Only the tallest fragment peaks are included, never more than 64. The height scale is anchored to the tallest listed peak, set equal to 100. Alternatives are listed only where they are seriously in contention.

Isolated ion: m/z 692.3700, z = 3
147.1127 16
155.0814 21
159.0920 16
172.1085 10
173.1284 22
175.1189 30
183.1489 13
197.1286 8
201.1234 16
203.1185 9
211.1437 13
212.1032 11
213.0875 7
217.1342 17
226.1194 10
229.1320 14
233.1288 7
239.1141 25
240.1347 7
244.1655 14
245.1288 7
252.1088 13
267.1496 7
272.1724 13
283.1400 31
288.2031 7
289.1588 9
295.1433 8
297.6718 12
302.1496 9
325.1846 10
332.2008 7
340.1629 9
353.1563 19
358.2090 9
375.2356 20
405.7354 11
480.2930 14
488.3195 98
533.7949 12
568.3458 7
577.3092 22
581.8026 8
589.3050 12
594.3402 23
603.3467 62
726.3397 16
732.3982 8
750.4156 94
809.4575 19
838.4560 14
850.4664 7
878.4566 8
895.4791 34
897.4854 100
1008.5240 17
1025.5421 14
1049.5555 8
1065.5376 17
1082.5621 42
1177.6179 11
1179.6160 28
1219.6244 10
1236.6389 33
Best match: KITHNPFGPGQFFDLSIR as its M+1 isotope
Confidence in the match: 0.90
Runners-up: -
Modified residues: none; Monoisotopic mass: 2073.0796 Da; Backbone bonds with an ion: 13 of 17; Protein: Galectin-4 (LGALS4, P56470); Residues: 262-279; Neutral mass: 2074.088 Da (M+1 peak); Stretches of unproven order: K1-H4, P6-F7
Marked peaks: 155.0814 int GP; 173.1284 int LS-CO; 175.1189 y1; 201.1234 int LS; 212.1032 int NP; 217.1342 int PF-CO; 239.1141 int TH; 245.1288 int PF; 252.1088 int HN; 267.1496 int FF-CO; 283.1400 int PGQ; 288.2031 y2; 289.1588 b5-NH3++; 295.1433 int FF; 297.6718 b5++; 302.1496 int PFG; 340.1629 int GPGQ; 353.1563 int THN; 358.2090 y3-NH3; 375.2356 y3; 480.2930 b4; 488.3195 y4; 577.3092 b5-NH3; 581.8026 y10-NH3++; 589.3050 b11++; 594.3402 b5; 603.3467 y5; 732.3982 y6-H2O; 750.4156 y6; 838.4560 b7; 878.4566 b8-NH3; 895.4791 b8; 897.4854 y7; 1008.5240 y8-NH3; 1025.5421 y8; 1049.5555 b10; 1065.5376 y9-NH3; 1082.5621 y9; 1177.6179 b11; 1179.6160 y10; 1236.6389 y11

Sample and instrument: This sample is of Homo sapiens origin. The sample: material: colon mucosa biopsy (sigmoid); clinical group: healthy control; method: nanoLC C18, Q Exactive Plus, positive DDA, label-free. Digested with trypsin. Fragmentation was done with HCD.